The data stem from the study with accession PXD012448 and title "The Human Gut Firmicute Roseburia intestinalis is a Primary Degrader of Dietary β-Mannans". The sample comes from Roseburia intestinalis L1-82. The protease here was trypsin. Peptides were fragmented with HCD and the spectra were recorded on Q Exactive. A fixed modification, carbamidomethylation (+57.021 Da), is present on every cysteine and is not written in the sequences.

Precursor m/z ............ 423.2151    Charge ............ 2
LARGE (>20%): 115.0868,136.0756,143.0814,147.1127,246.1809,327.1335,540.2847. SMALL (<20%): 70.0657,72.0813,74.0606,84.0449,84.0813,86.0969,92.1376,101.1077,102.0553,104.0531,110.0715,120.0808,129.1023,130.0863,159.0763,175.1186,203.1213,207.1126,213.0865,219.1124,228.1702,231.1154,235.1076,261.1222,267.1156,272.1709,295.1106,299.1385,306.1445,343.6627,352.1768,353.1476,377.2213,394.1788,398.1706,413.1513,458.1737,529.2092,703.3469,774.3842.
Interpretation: AAYYMVK (0.99)
Theoretical neutral mass: 844.4153 Da; Precursor error: +0.4 ppm; Protein: cysteine synthase (cysK, C7GAZ8); Organism: Roseburia intestinalis; Order not fixed by the main ion series: none
Annotation:
115.0868  a2
136.0756  Imm-Y
143.0814  b2
327.1335  internal YY
246.1809  y2
147.1127  y1
540.2847  y4
377.2213  y3
299.1385  internal YY-CO
703.3469  y5
129.1023  y1-H2O
458.1737  internal YYM
295.1106  internal YM
130.0863  y1-NH3
207.1126  internal AY-CO
84.0813  Imm-K-NH3
398.1706  internal AYY
72.0813  Imm-V
267.1156  internal YM-CO
203.1213  internal MV-CO
774.3842  y6
235.1076  internal AY
104.0531  Imm-M
228.1702  y2-H2O
306.1445  b3
352.1768  y5^2
529.2092  internal AYYM
394.1788  internal YMV
231.1154  internal MV
343.6627  y5-NH3^2
101.1077  Imm-K